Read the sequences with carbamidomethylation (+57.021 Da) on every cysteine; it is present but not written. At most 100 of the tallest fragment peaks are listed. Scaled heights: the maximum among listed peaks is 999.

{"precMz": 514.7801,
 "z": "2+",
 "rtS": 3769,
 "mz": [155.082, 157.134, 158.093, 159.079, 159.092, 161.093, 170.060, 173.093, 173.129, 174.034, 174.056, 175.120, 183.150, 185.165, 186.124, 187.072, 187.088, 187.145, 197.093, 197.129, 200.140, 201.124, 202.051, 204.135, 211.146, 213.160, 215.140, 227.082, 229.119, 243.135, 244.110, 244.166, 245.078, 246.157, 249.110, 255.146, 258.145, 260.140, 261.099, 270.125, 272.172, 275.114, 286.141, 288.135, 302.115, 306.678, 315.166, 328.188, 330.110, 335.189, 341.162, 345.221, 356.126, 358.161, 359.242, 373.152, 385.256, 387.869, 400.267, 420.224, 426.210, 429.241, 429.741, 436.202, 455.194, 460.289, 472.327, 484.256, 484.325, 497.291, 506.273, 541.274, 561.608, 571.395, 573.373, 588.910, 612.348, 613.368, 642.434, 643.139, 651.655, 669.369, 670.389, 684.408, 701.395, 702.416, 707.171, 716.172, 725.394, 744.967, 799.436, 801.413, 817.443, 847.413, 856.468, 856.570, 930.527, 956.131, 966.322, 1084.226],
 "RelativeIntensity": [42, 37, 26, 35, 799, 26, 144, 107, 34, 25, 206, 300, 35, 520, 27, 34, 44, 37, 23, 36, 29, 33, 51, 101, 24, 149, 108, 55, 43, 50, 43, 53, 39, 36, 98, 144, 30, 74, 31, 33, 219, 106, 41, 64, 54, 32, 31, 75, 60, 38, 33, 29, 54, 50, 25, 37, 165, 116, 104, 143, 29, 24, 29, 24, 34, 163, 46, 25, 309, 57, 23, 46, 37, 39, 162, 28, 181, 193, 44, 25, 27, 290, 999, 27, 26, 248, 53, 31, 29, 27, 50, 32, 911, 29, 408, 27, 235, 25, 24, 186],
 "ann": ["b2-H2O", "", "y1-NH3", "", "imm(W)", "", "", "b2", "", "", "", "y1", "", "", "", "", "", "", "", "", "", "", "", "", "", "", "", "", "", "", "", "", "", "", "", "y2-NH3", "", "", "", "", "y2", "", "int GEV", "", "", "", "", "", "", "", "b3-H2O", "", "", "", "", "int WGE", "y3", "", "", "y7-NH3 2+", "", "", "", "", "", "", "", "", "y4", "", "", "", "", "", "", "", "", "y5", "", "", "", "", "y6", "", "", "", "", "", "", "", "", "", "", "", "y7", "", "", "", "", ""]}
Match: ATWGEVLPR, 99%
PTMs: none; Formula: C47H73N13O13; Monoisotopic mass: 1027.5451 Da; Error: +0.6 ppm; Share of listed intensity explained: 38%; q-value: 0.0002; Precursor neutral mass: 1027.546 Da; Residues whose order the peaks leave open: A1-T2
Likely also present: VLDELTLAR/2 at m/z 515.30, with 213.160 [b2], 246.157 [y2], 328.188 [b3], 359.242 [y3], 460.289 [y4], 573.373 [y5], 702.416 [y6], 817.443 [y7], 930.527 [y8]

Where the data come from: Material from Chlamydomonas reinhardtii was analysed. The study examines how the LHC-like protein LHL4, induced by UV-B and blue light photoreceptor signalling in Chlamydomonas reinhardtii, protects photosystem II under light stress. Crosslinking mass spectrometry was applied to LHL4-containing blue native gel bands from thylakoids to map its interaction with monomeric photosystem II core complexes. Mildly lysed cells crosslinked with DMTMM, thylakoids purified and separated by BN-PAGE; LHL4 bands excised, re-crosslinked, in-gel digested; 180 min LC gradient, Orbitrap Exploris 480, stepped HCD, charge 3-8. Enzymatic digestion was performed using trypsin. For these measurements the instrument was Orbitrap Exploris 480.